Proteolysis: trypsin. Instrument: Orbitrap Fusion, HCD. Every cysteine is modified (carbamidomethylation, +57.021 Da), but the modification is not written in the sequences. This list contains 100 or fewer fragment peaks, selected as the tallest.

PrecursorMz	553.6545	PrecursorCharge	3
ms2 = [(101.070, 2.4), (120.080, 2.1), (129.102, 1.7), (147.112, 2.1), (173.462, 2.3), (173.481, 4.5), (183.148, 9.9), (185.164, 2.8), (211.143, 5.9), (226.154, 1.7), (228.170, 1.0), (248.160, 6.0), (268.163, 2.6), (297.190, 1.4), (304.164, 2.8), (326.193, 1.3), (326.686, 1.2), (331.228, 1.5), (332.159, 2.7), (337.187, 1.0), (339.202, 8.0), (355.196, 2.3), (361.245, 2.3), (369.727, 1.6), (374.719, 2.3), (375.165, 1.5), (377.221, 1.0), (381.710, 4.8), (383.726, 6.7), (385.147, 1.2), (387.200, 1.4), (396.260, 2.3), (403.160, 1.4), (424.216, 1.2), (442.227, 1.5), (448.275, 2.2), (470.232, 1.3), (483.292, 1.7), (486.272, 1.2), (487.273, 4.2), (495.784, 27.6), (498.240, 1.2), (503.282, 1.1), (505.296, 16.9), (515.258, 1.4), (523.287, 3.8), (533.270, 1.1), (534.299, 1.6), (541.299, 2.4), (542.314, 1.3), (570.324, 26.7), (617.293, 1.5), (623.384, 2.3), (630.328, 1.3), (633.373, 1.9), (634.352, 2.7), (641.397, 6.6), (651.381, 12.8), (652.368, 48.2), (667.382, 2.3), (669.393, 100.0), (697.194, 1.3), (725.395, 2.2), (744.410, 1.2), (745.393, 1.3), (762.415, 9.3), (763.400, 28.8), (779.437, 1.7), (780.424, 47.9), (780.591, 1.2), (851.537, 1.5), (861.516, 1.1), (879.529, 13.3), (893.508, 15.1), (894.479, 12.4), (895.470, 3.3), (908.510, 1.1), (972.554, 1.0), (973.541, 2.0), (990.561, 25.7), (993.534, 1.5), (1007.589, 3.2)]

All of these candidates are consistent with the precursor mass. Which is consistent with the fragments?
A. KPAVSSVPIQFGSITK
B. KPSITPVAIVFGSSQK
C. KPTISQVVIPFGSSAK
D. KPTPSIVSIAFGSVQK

Select A (KPAVSSVPIQFGSITK).

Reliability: confident, 99%
Fragment matches: 147.112 y1, 248.160 y2, 361.245 y3, 448.275 y4, 505.296 y5, 652.368 y6, 326.686 y6²⁺, 780.424 y7, 893.508 y8, 990.561 y9, 495.784 y9²⁺, 226.154 b2, 297.190 b3, 396.260 b4, 483.292 b5, 570.324 b6, 669.393 b7, 383.726 b8²⁺, 879.529 b9, 1007.589 b10, 129.102 y1-H2O, 634.352 y6-H2O, 762.415 y7-H2O, 763.400 y7-NH3, 381.710 y7-H2O²⁺, 972.554 y9-H2O, 973.541 y9-NH3, 487.273 y9-NH3²⁺, 651.381 b7-H2O, 326.193 b7-H2O²⁺, 374.719 b8-H2O²⁺, 861.516 b9-H2O, 641.397 a7, 851.537 a9, 183.148 internal PI-CO, 211.143 internal PI, 268.163 internal PAV, 339.202 internal PIQ, 355.196 internal PAVS, 442.227 internal PAVSS, 486.272 internal PIQF, 541.299 internal PAVSSV, 630.328 internal PIQFGS, 101.070 imm(Q), 120.080 imm(F)